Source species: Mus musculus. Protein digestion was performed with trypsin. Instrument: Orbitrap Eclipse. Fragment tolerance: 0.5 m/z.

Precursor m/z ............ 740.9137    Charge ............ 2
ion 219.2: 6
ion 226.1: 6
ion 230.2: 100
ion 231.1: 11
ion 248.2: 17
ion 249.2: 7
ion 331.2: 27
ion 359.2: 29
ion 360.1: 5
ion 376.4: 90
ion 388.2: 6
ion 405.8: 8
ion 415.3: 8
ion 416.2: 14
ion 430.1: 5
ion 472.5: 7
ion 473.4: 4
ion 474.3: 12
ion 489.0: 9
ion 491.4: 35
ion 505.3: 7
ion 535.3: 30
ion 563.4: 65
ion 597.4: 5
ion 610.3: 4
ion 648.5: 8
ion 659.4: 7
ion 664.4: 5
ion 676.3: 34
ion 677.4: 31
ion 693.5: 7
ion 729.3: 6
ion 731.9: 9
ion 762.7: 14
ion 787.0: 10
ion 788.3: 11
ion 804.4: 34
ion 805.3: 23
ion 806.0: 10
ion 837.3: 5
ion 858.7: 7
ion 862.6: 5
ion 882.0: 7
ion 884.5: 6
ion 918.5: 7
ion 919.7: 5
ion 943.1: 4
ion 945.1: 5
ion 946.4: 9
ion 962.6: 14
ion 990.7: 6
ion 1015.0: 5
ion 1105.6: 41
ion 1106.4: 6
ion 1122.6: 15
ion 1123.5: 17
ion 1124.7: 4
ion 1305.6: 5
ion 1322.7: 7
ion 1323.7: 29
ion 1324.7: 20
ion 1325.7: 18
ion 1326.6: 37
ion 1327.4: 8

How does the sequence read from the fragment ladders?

At charge 2+, a precursor m/z of 740.9137 gives a neutral mass of 1479.813 Da.

Starting from water plus a proton (19.018), the y series reads from the C-terminus:
y1 376.4: +357.4 = K(+229.16)
y2 491.4: +115.0 = D
y 918.5: +427.1 = unidentified residues
y 1122.6: +204.1 = possibly F + G, or G + M(+15.99)
From the last y ion to the whole peptide (MH+): 358.2 = E with the terminal +229.16

b series, read from the N-terminus, starting from a proton (1.007):
b1 359.2: +358.2 = E with the terminal +229.16
b2 416.2: +57.0 = G
b3 563.4: +147.2 = F
b4 676.3: +112.9 = L/I
b5 804.4: +128.1 = Q
b7 1105.6: +301.2 = possibly D + W
Subtract the last b ion from the whole peptide (MH+, less water): 357.2 = K(+229.16)

b 804.4 plus y 491.4 differs from the neutral mass plus two protons by 186.0 = W

The spectrum is assigned to [TMT6plex]-EGFIQWDK[TMT6plex], calculated mass 1479.813 Da. The steps do not tell L from I, so the letters chosen there are not shown by the ladders.

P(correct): 99%
Peaks accounted for:
y1 376.4
b3 563.4
b7 1105.6
y2 491.4
b4 676.3
b5 804.4
a3 535.3
b1 359.2
a1 331.2
y7 1122.6
b2 416.2
y2-17 474.3
y4-17 788.3
prec-18(2+) 731.9
y5 918.5
b7 isotope 1106.4
a2 388.2
b1 isotope 360.1